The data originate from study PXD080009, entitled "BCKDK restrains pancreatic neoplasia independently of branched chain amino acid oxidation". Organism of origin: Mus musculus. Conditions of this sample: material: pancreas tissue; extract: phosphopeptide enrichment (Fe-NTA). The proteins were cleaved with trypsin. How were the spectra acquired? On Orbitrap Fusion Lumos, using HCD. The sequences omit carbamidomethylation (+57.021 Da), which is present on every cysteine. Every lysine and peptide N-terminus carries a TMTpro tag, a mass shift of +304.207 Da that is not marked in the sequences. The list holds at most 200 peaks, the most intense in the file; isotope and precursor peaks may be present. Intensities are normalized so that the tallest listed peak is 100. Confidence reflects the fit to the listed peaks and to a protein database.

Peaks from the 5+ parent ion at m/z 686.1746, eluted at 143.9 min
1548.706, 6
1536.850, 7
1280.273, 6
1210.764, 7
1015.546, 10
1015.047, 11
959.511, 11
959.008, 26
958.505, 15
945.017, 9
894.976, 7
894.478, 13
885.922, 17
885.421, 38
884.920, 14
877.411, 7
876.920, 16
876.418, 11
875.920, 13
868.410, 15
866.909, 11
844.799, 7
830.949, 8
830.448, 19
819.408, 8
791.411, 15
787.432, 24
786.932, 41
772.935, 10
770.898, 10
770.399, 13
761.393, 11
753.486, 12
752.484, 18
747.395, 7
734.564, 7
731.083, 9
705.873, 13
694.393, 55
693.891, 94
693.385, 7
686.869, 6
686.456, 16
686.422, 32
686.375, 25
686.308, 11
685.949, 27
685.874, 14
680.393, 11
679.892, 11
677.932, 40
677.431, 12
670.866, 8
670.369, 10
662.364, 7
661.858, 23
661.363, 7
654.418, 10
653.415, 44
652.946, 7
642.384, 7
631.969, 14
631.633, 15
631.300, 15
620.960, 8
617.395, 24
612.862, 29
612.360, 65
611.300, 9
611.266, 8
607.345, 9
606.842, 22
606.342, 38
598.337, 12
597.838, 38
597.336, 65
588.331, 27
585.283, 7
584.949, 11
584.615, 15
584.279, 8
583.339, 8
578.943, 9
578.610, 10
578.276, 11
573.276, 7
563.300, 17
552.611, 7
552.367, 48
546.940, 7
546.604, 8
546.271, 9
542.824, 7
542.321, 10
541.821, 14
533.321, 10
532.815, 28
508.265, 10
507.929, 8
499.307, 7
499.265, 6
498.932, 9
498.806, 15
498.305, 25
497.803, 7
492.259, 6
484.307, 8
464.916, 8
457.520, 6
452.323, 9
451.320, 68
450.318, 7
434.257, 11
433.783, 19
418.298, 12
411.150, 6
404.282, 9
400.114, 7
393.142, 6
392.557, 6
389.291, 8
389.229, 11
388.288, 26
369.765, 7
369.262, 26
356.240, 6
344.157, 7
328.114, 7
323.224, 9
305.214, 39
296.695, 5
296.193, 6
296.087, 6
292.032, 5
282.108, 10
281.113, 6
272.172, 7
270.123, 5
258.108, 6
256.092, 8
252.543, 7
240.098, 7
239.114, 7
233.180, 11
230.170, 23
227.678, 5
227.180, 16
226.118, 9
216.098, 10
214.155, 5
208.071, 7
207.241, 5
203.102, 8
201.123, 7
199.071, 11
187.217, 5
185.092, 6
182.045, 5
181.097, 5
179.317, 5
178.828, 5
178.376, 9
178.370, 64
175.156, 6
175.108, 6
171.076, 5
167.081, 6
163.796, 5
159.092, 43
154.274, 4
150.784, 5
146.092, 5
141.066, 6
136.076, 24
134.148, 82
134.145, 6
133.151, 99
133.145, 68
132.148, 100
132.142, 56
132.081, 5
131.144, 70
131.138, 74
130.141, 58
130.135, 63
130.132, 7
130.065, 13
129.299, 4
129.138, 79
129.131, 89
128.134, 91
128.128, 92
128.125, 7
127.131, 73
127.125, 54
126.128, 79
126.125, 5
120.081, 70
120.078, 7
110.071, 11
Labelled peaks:
451.320: y1
552.367: y2
653.415: y3
752.484: y4
434.257: b1
563.300: b2
791.411: b4
612.360: b5²⁺
693.891: b6²⁺
786.932: b7²⁺
830.448: b8²⁺
894.478: b9²⁺
958.505: b10²⁺
1015.047: b11²⁺
344.157: int(SQQ)
136.076: imm(Y)
159.092: imm(W)
305.214: tag ion
126.125: tag reporter
126.128: tag reporter
127.125: tag reporter
127.131: tag reporter
128.125: tag reporter
128.128: tag reporter
128.134: tag reporter
129.131: tag reporter
129.138: tag reporter
130.132: tag reporter
130.135: tag reporter
130.141: tag reporter
131.138: tag reporter
131.144: tag reporter
132.142: tag reporter
132.148: tag reporter
133.145: tag reporter
133.151: tag reporter
134.145: tag reporter
134.148: tag reporter
452.323: y1 isotope
612.862: b5²⁺ isotope
654.418: y3 isotope
694.393: b6²⁺ isotope
753.486: y4 isotope
787.432: b7²⁺ isotope
830.949: b8²⁺ isotope
894.976: b9²⁺ isotope
959.008: b10²⁺ isotope
959.511: b10²⁺ 2nd isotope
1015.546: b11²⁺ isotope
Sequence: EELDKYWSQQIEESTTVVTTK, 99%
Modifications: only the fixed ones
Molecular formula: C134[13C]21H247N29[15N]6O50
Error: -0.6 ppm
Matched intensity: 53%
Bonds covered: 14 of 20
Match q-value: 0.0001
Source protein: Keratin, type I cytoskeletal 18 (Krt18, P05784)
Location: 258-278